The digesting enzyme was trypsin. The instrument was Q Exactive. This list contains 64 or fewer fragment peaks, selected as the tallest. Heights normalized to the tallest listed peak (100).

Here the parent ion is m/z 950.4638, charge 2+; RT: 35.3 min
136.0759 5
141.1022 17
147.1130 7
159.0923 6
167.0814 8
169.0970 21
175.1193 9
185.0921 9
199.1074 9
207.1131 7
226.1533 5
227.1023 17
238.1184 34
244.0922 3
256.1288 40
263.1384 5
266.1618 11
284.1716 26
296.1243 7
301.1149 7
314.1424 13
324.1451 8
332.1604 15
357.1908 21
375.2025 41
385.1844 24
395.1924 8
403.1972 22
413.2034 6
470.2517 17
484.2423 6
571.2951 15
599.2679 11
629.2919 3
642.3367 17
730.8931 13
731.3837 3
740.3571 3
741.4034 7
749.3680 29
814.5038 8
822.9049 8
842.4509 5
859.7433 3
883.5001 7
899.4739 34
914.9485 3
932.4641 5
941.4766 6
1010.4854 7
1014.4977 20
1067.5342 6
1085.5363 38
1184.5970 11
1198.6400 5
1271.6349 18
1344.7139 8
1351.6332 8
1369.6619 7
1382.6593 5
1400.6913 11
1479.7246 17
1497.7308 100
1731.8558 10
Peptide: APSFPESVADGTVATWHK, 99%
PTMs: none
Chemical formula: C86H126N22O27
Calculated monoisotopic mass: 1898.9163 Da
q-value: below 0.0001
Measured neutral mass: 1898.913 Da
Order not fixed by the main ion series: none
What each peak is:
136.0759 5 ?
141.1022 17 a2+
147.1130 7 y1+
159.0923 6 imm W
167.0814 8 int(PS-H2O)
169.0970 21 b2+
175.1193 9 ?
185.0921 9 int(PS)
199.1074 9 int(PE-CO)
207.1131 7 ?
226.1533 5 ?
227.1023 17 int(PE)
238.1184 34 b3-H2O+
244.0922 3 int(ADG)
256.1288 40 b3+
263.1384 5 ?
266.1618 11 y2-H2O+
284.1716 26 y2+
296.1243 7 ?
301.1149 7 ?
314.1424 13 ?
324.1451 8 int(WH)
332.1604 15 int(PSF)
357.1908 21 ?
375.2025 41 a4+
385.1844 24 b4-H2O+
395.1924 8 ?
403.1972 22 b4+
413.2034 6 int(PESV)
470.2517 17 y3+
484.2423 6 int(PESVA)
571.2951 15 y4+
599.2679 11 int(PESVAD)
629.2919 3 b6+
642.3367 17 y5+
730.8931 13 ?
731.3837 3 ?
740.3571 3 y14-H2O++
741.4034 7 y6+
749.3680 29 y14++
814.5038 8 ?
822.9049 8 y15++
842.4509 5 y7+
859.7433 3 ?
883.5001 7 ?
899.4739 34 y8+
914.9485 3 y17++
932.4641 5 ?
941.4766 6 ?
1010.4854 7 ?
1014.4977 20 y9+
1067.5342 6 y10-H2O+
1085.5363 38 y10+
1184.5970 11 y11+
1198.6400 5 ?
1271.6349 18 y12+
1344.7139 8 ?
1351.6332 8 ?
1369.6619 7 ?
1382.6593 5 y13-H2O+
1400.6913 11 y13+
1479.7246 17 y14-H2O+
1497.7308 100 y14+
1731.8558 10 ?